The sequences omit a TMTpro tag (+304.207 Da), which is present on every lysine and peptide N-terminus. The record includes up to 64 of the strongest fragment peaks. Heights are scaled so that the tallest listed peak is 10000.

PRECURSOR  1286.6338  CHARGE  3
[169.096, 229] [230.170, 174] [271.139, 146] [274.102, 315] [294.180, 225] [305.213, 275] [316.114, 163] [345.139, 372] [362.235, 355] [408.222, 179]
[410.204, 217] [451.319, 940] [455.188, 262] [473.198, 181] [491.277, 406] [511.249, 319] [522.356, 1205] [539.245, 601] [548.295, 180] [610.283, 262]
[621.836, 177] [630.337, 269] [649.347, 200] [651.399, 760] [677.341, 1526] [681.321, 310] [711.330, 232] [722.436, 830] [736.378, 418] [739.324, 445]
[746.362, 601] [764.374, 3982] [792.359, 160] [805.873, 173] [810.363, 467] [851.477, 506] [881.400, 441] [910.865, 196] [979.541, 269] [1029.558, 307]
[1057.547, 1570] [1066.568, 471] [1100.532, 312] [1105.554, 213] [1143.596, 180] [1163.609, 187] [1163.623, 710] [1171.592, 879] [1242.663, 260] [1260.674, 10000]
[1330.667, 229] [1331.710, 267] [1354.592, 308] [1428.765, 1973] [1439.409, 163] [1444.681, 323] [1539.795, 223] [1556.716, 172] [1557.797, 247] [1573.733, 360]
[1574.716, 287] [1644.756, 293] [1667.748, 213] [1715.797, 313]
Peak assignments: y1 +K 451.32, y2 +A 522.36, y3 +E 651.40, y4 +A 722.44, y5 +E 851.48, y6 +Q 979.54, y7 +S 1066.57, y8 +P 1163.62, y9 +P 1260.67, y10 +A 1331.71, y11 +P 1428.77, y12 +E 1557.80, b1 +G 362.24, b2 +E 491.28, b3 +G 548.30, b4 +E 677.34, b5 +S 764.37, b8 +PPV 1057.55, b9 +N 1171.59, b12 +GTD 1444.68, b13 +E 1573.73, b14 +A 1644.76, b15 +A 1715.80, y9-H2O 1242.66, y9-H2O++ 621.84, y12-H2O 1539.80, b5-H2O 746.36, a4 649.35, a5 736.38, a8 1029.56, a9 1143.60, internal PA 169.10, internal VNG 271.14, internal GES 274.10, internal PPV 294.18, internal EGE 316.11, internal SQE 345.14, internal PPVN 408.22, internal PPSQ 410.20, internal PPSQE 539.25, internal PPSQEA 610.28, intact tag 305.21
Best candidate: GEGESPPVNGTDEAAGATGDAIEPAPPSQEAEAK
Match confidence: 99%
Lower-ranked matches: none in contention
PTMs: only the fixed ones
Formula: C150[13C]14H259N39[15N]4O63
Theoretical neutral mass: 3856.8736 Da
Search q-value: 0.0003
Source protein: MARCKS-related protein (Marcksl1, P28667)
Residues: 44-77
Measured neutral mass: 3856.880 Da
Residues the ladder does not order: P6-V8, G10-D12, G16-I22

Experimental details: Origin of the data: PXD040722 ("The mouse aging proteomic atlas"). The sample derives from Mus musculus. Sample conditions: strain: C57BL/6J; genotype: wild type; mixed in run: ages 6, 15, 24 and 30 months. Cleavage enzyme: trypsin. Acquisition instrument: Orbitrap Fusion Lumos.